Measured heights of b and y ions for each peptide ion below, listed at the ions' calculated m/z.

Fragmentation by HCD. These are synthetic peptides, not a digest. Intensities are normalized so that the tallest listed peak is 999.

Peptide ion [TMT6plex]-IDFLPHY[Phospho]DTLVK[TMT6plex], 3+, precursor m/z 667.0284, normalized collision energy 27
> 376.28: 470 "y1"
> 458.28: 210 "b2"
> 475.34: 519 "y2"
> 476.78: 330 "b6²⁺"
> 588.43: 230 "y3"
> 598.29: 460 "b7²⁺"
> 605.35: 70 "b3"
> 641.33: 999 "y8²⁺"
> 655.80: 569 "b8²⁺"
> 689.48: 270 "y4"
> 706.33: 420 "b9²⁺"
> 718.43: 599 "b4"
> 762.87: 340 "b10²⁺"
> 771.40: 210 "y10²⁺"
> 804.50: 200 "y5"
> 812.40: 190 "b11²⁺"
> 1047.53: 270 "y6"

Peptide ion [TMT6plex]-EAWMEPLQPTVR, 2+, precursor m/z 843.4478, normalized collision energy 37
> 175.12: 460 "y1"
> 274.19: 70 "y2"
> 359.21: 729 "b1"
> 430.25: 679 "b2"
> 472.29: 330 "y4"
> 600.35: 80 "y5"
> 616.33: 569 "b3"
> 713.43: 30 "y6"
> 747.37: 450 "b4"
> 810.48: 999 "y7"
> 876.41: 909 "b5"
> 939.53: 210 "y8"
> 973.47: 110 "b6"
> 1070.57: 340 "y9"
> 1086.55: 200 "b7"
> 1214.61: 170 "b8"
> 1256.65: 290 "y10"
> 1327.68: 370 "y11"
> 1412.71: 20 "b10"

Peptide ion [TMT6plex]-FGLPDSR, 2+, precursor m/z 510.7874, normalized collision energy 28
> 175.12: 21 "y1"
> 262.15: 999 "y2"
> 377.24: 21 "b1"
> 547.34: 83 "b3"
> 759.42: 458 "b5"

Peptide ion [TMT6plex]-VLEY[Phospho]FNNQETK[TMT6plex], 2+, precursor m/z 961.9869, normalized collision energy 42
> 329.24: 999 "b1"
> 376.28: 430 "y1"
> 442.32: 440 "b2"
> 477.32: 350 "y2"
> 571.37: 589 "b3"
> 606.37: 150 "y3"
> 734.42: 170 "y4"
> 814.39: 210 "b4"
> 848.47: 80 "y5"
> 962.51: 100 "y6"
> 1075.51: 50 "b6"
> 1109.58: 60 "y7"
> 1189.55: 30 "b7"
> 1594.74: 20 "y10"

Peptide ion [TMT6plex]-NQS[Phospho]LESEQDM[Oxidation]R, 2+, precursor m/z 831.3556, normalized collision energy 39
> 175.12: 729 "y1"
> 322.15: 859 "y2"
> 344.21: 999 "b1"
> 472.27: 839 "b2"
> 565.24: 80 "y4"
> 639.27: 50 "b3"
> 781.31: 80 "y6"
> 881.40: 80 "b5"

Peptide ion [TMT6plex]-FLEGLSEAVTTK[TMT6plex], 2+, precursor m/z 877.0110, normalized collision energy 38
> 376.28: 350 "y1"
> 377.24: 659 "b1"
> 477.32: 240 "y2"
> 490.32: 290 "b2"
> 578.37: 350 "y3"
> 619.37: 290 "b3"
> 676.39: 210 "b4"
> 677.44: 120 "y4"
> 748.48: 130 "y5"
> 789.47: 150 "b5"
> 876.50: 90 "b6"
> 877.52: 999 "y6"
> 964.55: 110 "y7"
> 1005.55: 120 "b7"
> 1076.58: 130 "b8"
> 1134.66: 90 "y9"
> 1175.65: 80 "b9"
> 1263.70: 40 "y10"
> 1276.70: 20 "b10"
> 1376.78: 40 "y11"

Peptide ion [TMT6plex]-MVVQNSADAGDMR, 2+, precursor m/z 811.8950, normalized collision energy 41
> 175.12: 240 "y1"
> 306.16: 999 "y2"
> 361.21: 460 "b1"
> 460.28: 390 "b2"
> 478.21: 20 "y4"
> 549.24: 360 "y5"
> 559.35: 210 "b3"
> 664.27: 20 "y6"
> 687.41: 130 "b4"
> 801.45: 70 "b5"
> 822.34: 40 "y8"
> 888.48: 50 "b6"
> 936.38: 40 "y9"
> 1064.44: 40 "y10"
> 1074.55: 60 "b8"
> 1163.51: 50 "y11"
> 1262.58: 50 "y12"
> 1317.63: 20 "b11"

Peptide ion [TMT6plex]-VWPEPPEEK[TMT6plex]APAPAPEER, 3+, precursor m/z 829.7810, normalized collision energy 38
> 175.12: 250 "y1"
> 304.16: 330 "y2"
> 329.24: 999 "b1"
> 349.68: 10 "y6²⁺"
> 515.32: 529 "b2"
> 530.26: 100 "y4"
> 601.29: 10 "y5"
> 612.37: 20 "b3"
> 647.87: 100 "y10²⁺"
> 698.35: 160 "y6"
> 712.39: 80 "y11²⁺"
> 741.41: 290 "b4"
> 769.38: 30 "y7"
> 775.93: 100 "b9²⁺"
> 776.91: 50 "y12²⁺"
> 811.45: 110 "b10²⁺"
> 825.44: 110 "y13²⁺"
> 838.47: 20 "b5"
> 866.44: 320 "y8"
> 873.96: 679 "y14²⁺"
> 895.50: 60 "b12²⁺"
> 937.47: 100 "y9"
> 938.49: 70 "y15²⁺"
> 979.54: 30 "b14²⁺"
> 987.01: 170 "y16²⁺"
> 1080.05: 80 "y17²⁺"
> 1092.59: 20 "b16²⁺"
> 1157.11: 10 "b17²⁺"
> 1294.73: 20 "y10"
> 1649.87: 10 "y13"
> 1746.92: 10 "y14"

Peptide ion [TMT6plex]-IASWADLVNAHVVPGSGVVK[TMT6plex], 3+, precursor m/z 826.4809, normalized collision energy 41
> 343.25: 180 "b1"
> 376.28: 460 "y1"
> 414.29: 130 "b2"
> 436.77: 20 "y7²⁺"
> 475.34: 280 "y2"
> 501.32: 170 "b3"
> 574.41: 50 "y3"
> 631.43: 80 "y4"
> 687.40: 170 "b4"
> 704.38: 70 "b11²⁺"
> 718.47: 90 "y5"
> 753.92: 20 "b12²⁺"
> 758.44: 150 "b5"
> 775.49: 130 "y6"
> 872.54: 769 "y7"
> 873.47: 999 "b6"
> 971.61: 160 "y8"
> 986.55: 470 "b7"
> 1070.68: 30 "y9"
> 1085.62: 210 "b8"
> 1199.66: 200 "b9"
> 1207.74: 10 "y10"
> 1270.70: 250 "b10"

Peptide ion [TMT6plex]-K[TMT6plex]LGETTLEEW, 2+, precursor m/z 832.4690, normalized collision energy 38
> 205.10: 340 "y1"
> 334.14: 30 "y2"
> 494.32: 500 "b5²⁺"
> 544.84: 999 "b6²⁺"
> 587.43: 310 "b1"
> 601.38: 380 "b7²⁺"
> 665.90: 310 "b8²⁺"
> 700.51: 80 "b2"
> 730.42: 90 "b9²⁺"
> 757.53: 60 "b3"
> 886.58: 170 "b4"
> 987.62: 110 "b5"
> 1088.67: 120 "b6"
> 1201.76: 40 "b7"
> 1330.80: 40 "b8"

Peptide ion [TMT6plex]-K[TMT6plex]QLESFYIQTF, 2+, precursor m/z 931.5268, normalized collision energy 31
> 166.09: 80 "y1"
> 267.13: 60 "y2"
> 395.19: 20 "y3"
> 522.83: 100 "b5²⁺"
> 596.36: 440 "b6²⁺"
> 677.89: 999 "b7²⁺"
> 715.49: 30 "b2"
> 734.43: 559 "b8²⁺"
> 798.46: 529 "b9²⁺"
> 828.57: 40 "b3"
> 848.99: 120 "b10²⁺"
> 957.61: 80 "b4"
> 1044.65: 90 "b5"
> 1191.71: 160 "b6"
> 1354.78: 280 "b7"
> 1467.86: 210 "b8"
> 1595.92: 40 "b9"

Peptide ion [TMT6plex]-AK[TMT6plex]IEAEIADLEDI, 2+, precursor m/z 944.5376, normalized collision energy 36
> 132.10: 20 "y1"
> 247.13: 20 "y2"
> 550.84: 340 "b6²⁺"
> 607.38: 160 "b7²⁺"
> 642.90: 140 "b8²⁺"
> 700.41: 999 "b9²⁺"
> 756.96: 130 "b10²⁺"
> 771.55: 10 "b3"
> 821.48: 130 "b11²⁺"
> 878.99: 180 "b12²⁺"
> 900.59: 20 "b4"
> 1100.67: 40 "b6"
> 1213.76: 20 "b7"
> 1284.79: 10 "b8"
> 1399.82: 20 "b9"

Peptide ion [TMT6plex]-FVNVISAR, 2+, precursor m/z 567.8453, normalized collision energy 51
> 175.12: 629 "y1"
> 246.16: 90 "y2"
> 333.19: 80 "y3"
> 377.24: 579 "b1"
> 446.27: 50 "y4"
> 476.31: 470 "b2"
> 545.34: 70 "y5"
> 590.35: 999 "b3"
> 659.38: 40 "y6"
> 689.42: 140 "b4"
> 758.45: 40 "y7"